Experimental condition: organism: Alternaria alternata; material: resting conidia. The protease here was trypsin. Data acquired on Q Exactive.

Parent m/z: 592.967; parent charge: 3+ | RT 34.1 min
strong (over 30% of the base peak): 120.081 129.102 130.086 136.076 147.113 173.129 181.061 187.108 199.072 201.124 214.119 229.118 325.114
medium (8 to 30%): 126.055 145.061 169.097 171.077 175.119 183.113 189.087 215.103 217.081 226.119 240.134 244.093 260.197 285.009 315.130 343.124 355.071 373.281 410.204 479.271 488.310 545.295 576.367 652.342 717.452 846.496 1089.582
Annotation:
147.113 → y1
260.197 → y2
373.281 → y3
488.310 → y4
717.452 → y6
846.496 → y7
1089.582 → y9
545.295 → y9²⁺
652.342 → y11²⁺
217.081 → b2
129.102 → y1-H2O
130.086 → y1-NH3
479.271 → y8-NH3²⁺
199.072 → b2-H2O
343.124 → b4-H2O
189.087 → a2
Peptide call: ESGSLDVDQETKDLLK (99%)
PTMs: none | Calculated mass: 1775.8789 Da | Explained intensity: 39% | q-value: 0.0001 | Measured neutral mass: 1775.879 Da | Cleavage: one end was not made by the enzyme | Residues whose order the peaks leave open: E1-S2, G3-L5, D6-V7, D8-Q9, T11-K12